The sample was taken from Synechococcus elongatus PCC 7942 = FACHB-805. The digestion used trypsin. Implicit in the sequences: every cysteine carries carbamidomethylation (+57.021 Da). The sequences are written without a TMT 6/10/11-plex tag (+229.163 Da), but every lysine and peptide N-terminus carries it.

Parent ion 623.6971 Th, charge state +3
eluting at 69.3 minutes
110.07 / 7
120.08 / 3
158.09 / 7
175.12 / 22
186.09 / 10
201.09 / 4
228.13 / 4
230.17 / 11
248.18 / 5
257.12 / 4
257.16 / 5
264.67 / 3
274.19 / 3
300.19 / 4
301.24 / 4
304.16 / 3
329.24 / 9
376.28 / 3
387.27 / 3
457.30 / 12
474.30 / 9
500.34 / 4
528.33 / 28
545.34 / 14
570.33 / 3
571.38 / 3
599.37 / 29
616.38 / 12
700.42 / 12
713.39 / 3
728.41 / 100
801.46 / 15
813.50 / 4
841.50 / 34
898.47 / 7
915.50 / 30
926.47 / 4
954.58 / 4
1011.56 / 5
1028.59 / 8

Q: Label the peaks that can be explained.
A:
175.12 y1
274.19 y2
387.27 y3
474.30 y4
545.34 y5
616.38 y6
801.46 y8
915.50 y9
1028.59 y10
329.24 b1
457.30 b2
528.33 b3
599.37 b4
728.41 b5
841.50 b6
954.58 b7
158.09 y1-NH3
257.16 y2-NH3
713.39 y7-NH3
898.47 y9-NH3
1011.56 y10-NH3
301.24 a1
500.34 a3
571.38 a4
700.42 a5
813.50 a6
186.09 internal NA
201.09 internal AE
228.13 internal IN
257.12 internal ANA
300.19 internal SLV
230.17 intact tag

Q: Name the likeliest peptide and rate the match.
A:
1. VQAAEIINANAASLVR	99%

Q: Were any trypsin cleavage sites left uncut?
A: There are none.

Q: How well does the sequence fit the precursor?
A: +0.7 ppm, based on a calculated m/z of 623.6967.

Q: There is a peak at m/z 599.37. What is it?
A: The annotation at m/z 599.37 is b4, which stands for the first 4 residues (VQAA), charge 1+.

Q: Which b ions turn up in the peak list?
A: b1, b2, b3, b4, b5, b6 and b7.